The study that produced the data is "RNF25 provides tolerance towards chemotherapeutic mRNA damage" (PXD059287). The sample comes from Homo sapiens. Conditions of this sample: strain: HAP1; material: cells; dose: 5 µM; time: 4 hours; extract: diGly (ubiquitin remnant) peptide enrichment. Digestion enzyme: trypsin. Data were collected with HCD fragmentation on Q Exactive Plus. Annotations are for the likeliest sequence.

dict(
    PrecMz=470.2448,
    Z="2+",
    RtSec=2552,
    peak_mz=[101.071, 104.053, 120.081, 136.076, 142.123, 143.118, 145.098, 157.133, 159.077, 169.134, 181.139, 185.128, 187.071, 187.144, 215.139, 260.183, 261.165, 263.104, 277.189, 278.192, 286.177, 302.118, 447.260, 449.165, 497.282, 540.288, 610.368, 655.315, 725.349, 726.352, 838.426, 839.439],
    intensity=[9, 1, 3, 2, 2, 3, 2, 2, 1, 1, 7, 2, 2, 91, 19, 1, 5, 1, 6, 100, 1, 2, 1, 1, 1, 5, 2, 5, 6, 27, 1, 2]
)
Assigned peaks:
mz,ion
185.128,y1+ +R(+10.01)
447.260,y3+ +YV
725.349,y5+ +YD
838.426,y6+ +I
215.139,b2+ +TI
187.144,a2+
136.076,Y immonium
ID: TIYDYVR(+10.01), about even
Neutral mass: 938.475 Da